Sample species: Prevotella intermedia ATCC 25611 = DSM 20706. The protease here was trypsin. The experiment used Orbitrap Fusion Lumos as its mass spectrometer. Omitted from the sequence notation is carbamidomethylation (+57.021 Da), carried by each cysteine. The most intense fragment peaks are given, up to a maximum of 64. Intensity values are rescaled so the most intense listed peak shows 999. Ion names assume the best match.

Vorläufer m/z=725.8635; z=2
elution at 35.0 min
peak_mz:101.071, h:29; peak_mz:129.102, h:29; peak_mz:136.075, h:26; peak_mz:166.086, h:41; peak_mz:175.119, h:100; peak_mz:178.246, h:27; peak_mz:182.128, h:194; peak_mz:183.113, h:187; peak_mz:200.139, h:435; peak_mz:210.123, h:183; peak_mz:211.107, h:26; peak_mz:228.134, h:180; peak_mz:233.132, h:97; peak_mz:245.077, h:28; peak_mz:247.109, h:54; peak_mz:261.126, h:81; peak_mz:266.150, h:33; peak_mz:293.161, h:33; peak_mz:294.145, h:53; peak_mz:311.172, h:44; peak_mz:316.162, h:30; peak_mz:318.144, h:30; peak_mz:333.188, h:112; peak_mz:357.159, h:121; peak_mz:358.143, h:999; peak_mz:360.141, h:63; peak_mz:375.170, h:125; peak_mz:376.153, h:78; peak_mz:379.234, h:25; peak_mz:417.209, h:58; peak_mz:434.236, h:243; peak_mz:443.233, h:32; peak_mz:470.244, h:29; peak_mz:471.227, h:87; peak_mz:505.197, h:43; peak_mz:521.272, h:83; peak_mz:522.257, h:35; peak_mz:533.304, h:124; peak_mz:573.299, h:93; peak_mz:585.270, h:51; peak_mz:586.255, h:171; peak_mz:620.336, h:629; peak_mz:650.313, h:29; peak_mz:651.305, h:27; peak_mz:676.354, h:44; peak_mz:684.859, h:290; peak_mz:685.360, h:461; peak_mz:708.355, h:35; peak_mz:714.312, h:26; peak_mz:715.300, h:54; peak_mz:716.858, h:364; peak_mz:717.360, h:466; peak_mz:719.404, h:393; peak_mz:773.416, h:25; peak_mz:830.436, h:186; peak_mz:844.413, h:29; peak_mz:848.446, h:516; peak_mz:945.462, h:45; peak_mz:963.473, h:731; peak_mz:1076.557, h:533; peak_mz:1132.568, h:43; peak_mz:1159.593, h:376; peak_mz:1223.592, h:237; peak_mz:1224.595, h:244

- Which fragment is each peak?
  175.119	y1
333.188	y3
434.236	y4
533.304	y5
620.336	y6
719.404	y7
848.446	y8
963.473	y9
1076.557	y10
1223.592	y11
228.134	b2
375.170	b3
316.162	y3-NH3
417.209	y4-NH3
830.436	y8-H2O
945.462	y9-H2O
1159.593	y11-CH4SO
210.123	b2-H2O
211.107	b2-NH3
311.172	b3-CH4SO
357.159	b3-H2O
358.143	b3-NH3
470.244	b4-H2O
471.227	b4-NH3
585.270	b5-H2O
586.255	b5-NH3
714.312	b6-H2O
715.300	b6-NH3
101.071	a1
200.139	a2
716.858	parent-H2O++
233.132	internal M[Oxidation]L-CO
245.077	internal DE
247.109	internal VM[Oxidation]
261.126	internal M[Oxidation]L
376.153	internal M[Oxidation]LD
505.197	internal M[Oxidation]LDE
717.360	parent-H2O++ iso1
1224.595	y11 iso1

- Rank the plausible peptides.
  1. QVM[Oxidation]LDEVSVTGTR, firm, 99%

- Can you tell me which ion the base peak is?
  The ion b3-NH3 gives the peak at m/z 358.143; it corresponds to the first 3 residues (QVM), charge 1+ after loss of ammonia.

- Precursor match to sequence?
  The error is -0.6 ppm relative to the theoretical m/z of 725.8639.

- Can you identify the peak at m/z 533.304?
  The peak at m/z 533.304 comes from y5, that is, the last 5 residues (VTGTR), charge 1+.